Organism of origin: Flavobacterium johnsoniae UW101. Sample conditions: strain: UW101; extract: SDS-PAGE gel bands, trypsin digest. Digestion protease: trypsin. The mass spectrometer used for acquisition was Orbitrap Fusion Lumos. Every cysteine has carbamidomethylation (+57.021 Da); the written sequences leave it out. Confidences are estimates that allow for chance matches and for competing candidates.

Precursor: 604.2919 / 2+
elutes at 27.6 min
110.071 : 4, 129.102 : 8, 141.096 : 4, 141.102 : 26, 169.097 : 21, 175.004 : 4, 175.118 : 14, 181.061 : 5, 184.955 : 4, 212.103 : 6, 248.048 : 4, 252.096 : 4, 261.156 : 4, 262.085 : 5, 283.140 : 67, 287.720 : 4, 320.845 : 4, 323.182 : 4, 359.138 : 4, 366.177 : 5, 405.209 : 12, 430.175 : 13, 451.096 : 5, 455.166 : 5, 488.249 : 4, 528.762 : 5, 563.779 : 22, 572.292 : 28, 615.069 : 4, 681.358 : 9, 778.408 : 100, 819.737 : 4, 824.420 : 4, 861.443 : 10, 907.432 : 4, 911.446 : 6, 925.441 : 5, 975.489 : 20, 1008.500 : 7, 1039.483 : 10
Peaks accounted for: {"a2": 141.102, "b2": 169.097, "y1": 175.118, "internal NM[+15.9949]": 262.085, "b3": 283.140, "internal NM[+15.9949]P": 359.138, "b4-CH4SO": 366.177, "y3": 405.209, "b4": 430.175, "precursor-CH4SO 2+": 572.292, "y5": 681.358, "y6": 778.408, "y7-CH4SO": 861.443, "y7-H2O": 907.432, "y7": 925.441, "y8-CH4SO": 975.489, "y8": 1039.483}
Best candidate: [+26.0157]-AANM[+15.9949]PYITER, probable
Mods: an acetaldehyde adduct on the N-terminus and oxidation on M4
Error: -0.9 ppm
Bonds covered: 6 of 9
Species: Flavobacterium johnsoniae
Neutral mass: 1206.569 Da